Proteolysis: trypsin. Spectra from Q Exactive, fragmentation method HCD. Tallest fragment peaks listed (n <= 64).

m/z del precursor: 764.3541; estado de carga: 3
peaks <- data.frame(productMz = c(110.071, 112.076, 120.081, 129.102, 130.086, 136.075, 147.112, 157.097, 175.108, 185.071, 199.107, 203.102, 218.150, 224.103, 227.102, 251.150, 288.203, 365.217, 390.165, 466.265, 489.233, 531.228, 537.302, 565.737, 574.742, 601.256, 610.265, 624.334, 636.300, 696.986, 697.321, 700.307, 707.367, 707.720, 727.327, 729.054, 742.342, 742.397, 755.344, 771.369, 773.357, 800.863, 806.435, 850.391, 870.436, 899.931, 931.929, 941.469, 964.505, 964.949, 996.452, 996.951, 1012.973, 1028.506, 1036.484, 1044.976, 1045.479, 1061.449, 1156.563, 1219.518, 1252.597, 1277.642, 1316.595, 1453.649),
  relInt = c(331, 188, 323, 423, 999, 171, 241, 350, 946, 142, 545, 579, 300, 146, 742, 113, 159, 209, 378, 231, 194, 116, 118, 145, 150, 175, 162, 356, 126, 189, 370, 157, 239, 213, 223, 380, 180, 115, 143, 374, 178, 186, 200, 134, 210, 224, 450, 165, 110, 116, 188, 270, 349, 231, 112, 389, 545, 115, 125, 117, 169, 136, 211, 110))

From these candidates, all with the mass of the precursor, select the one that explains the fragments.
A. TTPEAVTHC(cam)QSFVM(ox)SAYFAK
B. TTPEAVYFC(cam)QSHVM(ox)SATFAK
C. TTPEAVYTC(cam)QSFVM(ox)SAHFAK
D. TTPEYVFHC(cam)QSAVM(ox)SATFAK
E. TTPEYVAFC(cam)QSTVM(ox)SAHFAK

Chosen: D (TTPEYVFHC(cam)QSAVM(ox)SATFAK). Looking at matched b and y ions, we get 7 for A, 12 for B, 7 for C, 20 for D and 9 for E.

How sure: very high
Marked peaks: y_1-NH3 at 130.086, a_2 at 175.108, int. PE at 227.102, b_2 at 203.102, int. TP at 199.107, y_18^2 M+1 at 1045.479, y_16^2 at 931.929, y_1-H2O at 129.102, y_18^2 at 1044.976, int. PEY at 390.165, y_7 at 771.369, y_18^3 M+1 at 697.321, y_6 at 624.334, y_18-CH4SO^2 at 1012.973, imm(H) at 110.071, imm(F) at 120.081, y_2 at 218.150, y_17^2 M+1 at 996.951, y_1 at 147.112, y_7-CH4SO at 707.367, y_4 at 466.265, y_10 at 1028.506, y_16-CH4SO^2 at 899.931, y_13^2 at 727.327, y_12 at 1316.595, y_8 at 870.436, y_3 at 365.217, y_8-CH4SO at 806.435, int. PEYV at 489.233, y_18^3 at 696.986, y_17^2 at 996.452, y_14^2 at 800.863, int. PEYVFH at 773.357, imm(Y) at 136.075, y_12-CH4SO at 1252.597, y_9 at 941.469, y_15^2 at 850.391, int. PEYVF at 636.300, y_11 at 1156.563, y_5 at 537.302, y_13 at 1453.649, y_10-CH4SO at 964.505